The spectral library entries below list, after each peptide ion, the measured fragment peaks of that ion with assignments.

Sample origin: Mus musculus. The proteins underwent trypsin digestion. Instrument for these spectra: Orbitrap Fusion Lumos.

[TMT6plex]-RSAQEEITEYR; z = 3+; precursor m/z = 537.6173
136.076,45 = Imm-Y
158.093,24 = y1-NH3
173.129,52
175.119,94 = y1
193.640,8 = b1^2
197.129,7
201.124,10
206.093,12
223.158,19
230.171,11 = cleaved tag
231.098,13 = int TE
237.156,7 = b2^2
239.114,7
240.098,9
241.082,12
247.645,7
258.677,8
304.162,20
321.156,26 = y2-NH3
322.706,20
336.703,8 = b4^2
338.183,100 = y2
387.227,31
388.240,11
401.112,8
401.225,27 = b5^2
451.748,36
456.277,18 = b2-NH3
465.746,83 = b6^2
467.225,13 = y3
499.319,8
504.242,19
505.256,8
508.290,9
516.298,15
522.288,20 = b7^2
527.314,33 = b3-NH3
544.341,13 = b3
563.807,32 = b8-H2O^2
568.273,52 = y4
572.812,20 = b8^2
617.326,15
637.333,22 = b9^2
645.340,20
655.373,25 = b4-NH3
681.356,34 = y5
707.347,13
726.857,8
727.359,16
728.362,19
745.383,13
746.387,15
774.382,18
784.414,18 = b5-NH3
792.389,8 = y6-H2O
801.441,8 = b5
810.398,21 = y6
856.417,7
873.441,12
874.444,12
902.489,8 = a6
913.456,13 = b6-NH3
930.483,22 = b6
939.440,16 = y7
Posterior probability: 99%